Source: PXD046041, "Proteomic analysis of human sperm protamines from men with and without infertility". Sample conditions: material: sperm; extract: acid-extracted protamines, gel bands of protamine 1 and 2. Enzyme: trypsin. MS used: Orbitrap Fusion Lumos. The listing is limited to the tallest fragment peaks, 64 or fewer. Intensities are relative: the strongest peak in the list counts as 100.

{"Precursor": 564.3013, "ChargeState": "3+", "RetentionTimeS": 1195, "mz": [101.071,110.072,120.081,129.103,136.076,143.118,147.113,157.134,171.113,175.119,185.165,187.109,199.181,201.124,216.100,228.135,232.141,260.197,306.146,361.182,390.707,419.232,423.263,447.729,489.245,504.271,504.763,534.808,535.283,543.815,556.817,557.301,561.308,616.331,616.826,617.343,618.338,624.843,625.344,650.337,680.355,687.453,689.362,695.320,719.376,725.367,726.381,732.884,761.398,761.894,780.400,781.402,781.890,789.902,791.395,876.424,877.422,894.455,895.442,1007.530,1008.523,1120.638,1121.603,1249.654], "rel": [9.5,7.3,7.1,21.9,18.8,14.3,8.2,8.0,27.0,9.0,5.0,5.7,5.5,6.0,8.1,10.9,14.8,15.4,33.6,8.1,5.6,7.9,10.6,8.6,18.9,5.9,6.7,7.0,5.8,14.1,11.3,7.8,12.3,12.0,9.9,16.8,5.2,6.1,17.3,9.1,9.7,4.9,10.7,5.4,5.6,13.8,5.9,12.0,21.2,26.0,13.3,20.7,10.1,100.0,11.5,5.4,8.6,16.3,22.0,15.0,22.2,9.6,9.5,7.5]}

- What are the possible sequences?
    LGGSQQLLNYKQEGR (prob. 99%)

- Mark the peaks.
  175.119 = y1; 232.141 = y2; 361.182 = y3; 489.245 = y4; 617.343 = y5; 780.400 = y6; 390.707 = y6++; 894.455 = y7; 447.729 = y7++; 1007.530 = y8; 504.271 = y8++; 1120.638 = y9; 624.843 = y10++; 171.113 = b2; 228.135 = b3; 876.424 = y7-H2O; 877.422 = y7-NH3; 616.331 = y10-NH3++; 680.355 = y11-NH3++; 143.118 = a2; 101.071 = Imm-Q; 136.076 = Imm-Y